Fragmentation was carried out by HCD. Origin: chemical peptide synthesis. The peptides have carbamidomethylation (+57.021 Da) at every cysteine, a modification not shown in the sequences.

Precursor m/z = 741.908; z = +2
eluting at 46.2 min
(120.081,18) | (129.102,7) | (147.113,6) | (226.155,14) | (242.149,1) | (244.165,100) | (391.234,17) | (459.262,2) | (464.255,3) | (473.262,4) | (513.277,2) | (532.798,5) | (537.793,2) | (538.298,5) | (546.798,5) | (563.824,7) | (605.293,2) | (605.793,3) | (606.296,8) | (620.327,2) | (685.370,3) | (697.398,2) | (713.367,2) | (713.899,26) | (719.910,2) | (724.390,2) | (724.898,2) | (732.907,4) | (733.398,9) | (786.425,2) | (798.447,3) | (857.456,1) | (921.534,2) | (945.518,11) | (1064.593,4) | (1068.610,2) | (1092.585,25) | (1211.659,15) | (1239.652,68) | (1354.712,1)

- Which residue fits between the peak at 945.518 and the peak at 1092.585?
  The distance between the peaks is 147.067, which fits the residue mass of phenylalanine (F), 147.068.

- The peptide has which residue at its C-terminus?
  It is lysine (K).

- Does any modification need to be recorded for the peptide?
  No, none.

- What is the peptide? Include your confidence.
  LQDRIATFFFPK (confident, 99%)

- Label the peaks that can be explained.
  Imm-F 120.081; y1-H2O+ 129.102; y1+ 147.113; y2-H2O+ 226.155; b2+ 242.149; y2+ 244.165; y3+ 391.234; b8-H2O++ 464.255; b8++ 473.262; b4+ 513.277; b9-H2O++ 537.793; y4+ 538.298; b9++ 546.798; y9++ 563.824; b10++ 620.327; y5+ 685.370; b6+ 697.398; parent-H2O++ 732.907; parent-NH3++ 733.398; y6+ 786.425; b7+ 798.447; y7+ 857.456; b8+ 945.518; a9+ 1064.593; b9+ 1092.585; a10+ 1211.659; b10+ 1239.652

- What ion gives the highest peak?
  m/z 244.165 corresponds to y2+, i.e. the last 2 residues (PK), charge 1+.